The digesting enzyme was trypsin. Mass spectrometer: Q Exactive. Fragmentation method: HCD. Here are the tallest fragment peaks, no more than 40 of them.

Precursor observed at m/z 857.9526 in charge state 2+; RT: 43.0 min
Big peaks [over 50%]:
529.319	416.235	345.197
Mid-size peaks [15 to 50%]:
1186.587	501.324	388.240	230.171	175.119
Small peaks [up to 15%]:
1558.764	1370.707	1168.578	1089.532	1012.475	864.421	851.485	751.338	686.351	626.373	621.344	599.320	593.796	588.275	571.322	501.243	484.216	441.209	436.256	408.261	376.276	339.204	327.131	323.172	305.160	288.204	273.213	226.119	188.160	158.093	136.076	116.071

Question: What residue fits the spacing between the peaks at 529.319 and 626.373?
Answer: Subtraction gives 97.054, which matches the residue mass of proline (P) (97.053).

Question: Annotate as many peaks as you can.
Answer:
  175.119 y1
  501.243 y4
  588.275 y5
  751.338 y6
  864.421 y7
  1089.532 y9
  1186.587 y10
  593.796 y10^2
  1370.707 y12
  345.197 b1
  416.235 b2
  529.319 b3
  626.373 b4
  851.485 b6
  158.093 y1-NH3
  484.216 y4-NH3
  1168.578 y10-H2O
  388.240 a2
  501.324 a3
  226.119 int(PQ)
  323.172 int(PPQ)
  327.131 int(PND)
  339.204 int(PQI)
  436.256 int(LPPQ)
  599.320 int(PPQIY)
  686.351 int(PPQIYS)
  136.076 Imm-Y
  230.171 intact tag

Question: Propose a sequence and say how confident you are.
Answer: [TMT6plex]-DALPPQIYSPNDR [99%]